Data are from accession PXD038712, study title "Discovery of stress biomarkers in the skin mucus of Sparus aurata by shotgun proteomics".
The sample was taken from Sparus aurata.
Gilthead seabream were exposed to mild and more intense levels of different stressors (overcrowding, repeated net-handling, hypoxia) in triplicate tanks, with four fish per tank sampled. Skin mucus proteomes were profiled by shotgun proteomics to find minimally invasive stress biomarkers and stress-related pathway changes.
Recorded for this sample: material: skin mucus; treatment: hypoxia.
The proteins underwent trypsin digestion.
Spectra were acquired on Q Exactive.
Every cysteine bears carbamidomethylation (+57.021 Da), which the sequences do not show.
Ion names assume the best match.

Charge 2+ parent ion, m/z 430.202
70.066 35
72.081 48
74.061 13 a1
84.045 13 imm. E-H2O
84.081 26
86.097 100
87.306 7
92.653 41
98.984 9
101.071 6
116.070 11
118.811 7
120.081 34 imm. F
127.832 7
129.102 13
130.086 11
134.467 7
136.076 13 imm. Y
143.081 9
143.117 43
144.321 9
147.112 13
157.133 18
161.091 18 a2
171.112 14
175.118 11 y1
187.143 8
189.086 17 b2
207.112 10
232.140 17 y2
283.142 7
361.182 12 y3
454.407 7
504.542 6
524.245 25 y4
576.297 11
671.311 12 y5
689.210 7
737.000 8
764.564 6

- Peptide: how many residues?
  A total of 7 residues.

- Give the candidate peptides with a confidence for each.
  TSFYEGR
How sure: 0.99